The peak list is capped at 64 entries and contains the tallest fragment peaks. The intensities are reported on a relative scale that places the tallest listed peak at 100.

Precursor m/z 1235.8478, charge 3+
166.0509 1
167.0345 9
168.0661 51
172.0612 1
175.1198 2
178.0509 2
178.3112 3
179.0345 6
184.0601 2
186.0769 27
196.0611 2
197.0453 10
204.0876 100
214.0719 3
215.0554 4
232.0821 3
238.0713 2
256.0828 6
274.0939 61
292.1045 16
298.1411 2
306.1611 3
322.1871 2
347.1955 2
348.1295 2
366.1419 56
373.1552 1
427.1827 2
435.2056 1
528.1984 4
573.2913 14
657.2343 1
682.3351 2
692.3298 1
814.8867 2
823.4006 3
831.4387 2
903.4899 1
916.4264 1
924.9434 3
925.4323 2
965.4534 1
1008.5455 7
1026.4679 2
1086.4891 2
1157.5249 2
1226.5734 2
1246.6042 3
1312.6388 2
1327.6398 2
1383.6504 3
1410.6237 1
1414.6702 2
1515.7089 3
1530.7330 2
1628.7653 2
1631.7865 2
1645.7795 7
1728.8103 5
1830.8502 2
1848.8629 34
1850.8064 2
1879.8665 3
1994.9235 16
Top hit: WFTSGLASN(+2059.73)SSWFR - 90%
Elemental formula: C156H233N25O78; Theoretical neutral mass: 3704.5034 Da; Share of listed intensity explained: 75%; Bonds covered: 5 of 13; Source protein: Prostaglandin-H2 D-isomerase (PTGDS, A0A6J2EY39); Location: 43-56; Species: Zalophus californianus; Measured neutral mass: 3704.522 Da; Order not shown by the fragments: W1-F2, S4-N9, S10-W12
Interpreted peaks:
168.0661 ox HexNAc-2H2O
175.1198 y(1)
186.0769 ox HexNAc-H2O
204.0876 ox HexNAc
274.0939 ox NeuAc-H2O
292.1045 ox NeuAc
306.1611 a(2)
322.1871 y(2)
366.1419 ox HexHexNAc
435.2056 b(3)
528.1984 ox Hex2HexNAc
657.2343 ox HexHexNAcNeuAc
682.3351 y(5)
823.4006 Y0^2
924.9434 Y1^2
1026.4679 Y2^2
1312.6388 y(12)
1645.7795 Y0
1848.8629 Y1
1994.9235 Y1+Fuc

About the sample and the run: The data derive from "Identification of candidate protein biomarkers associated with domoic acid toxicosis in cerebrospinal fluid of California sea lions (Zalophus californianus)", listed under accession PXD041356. The biological material was derived from Zalophus californianus. Experimental condition: material: cerebrospinal fluid; setting: stranded animals in rehabilitation, collected post-mortem. The proteins were cleaved with trypsin. The experiment used Orbitrap Fusion Lumos as its mass spectrometer.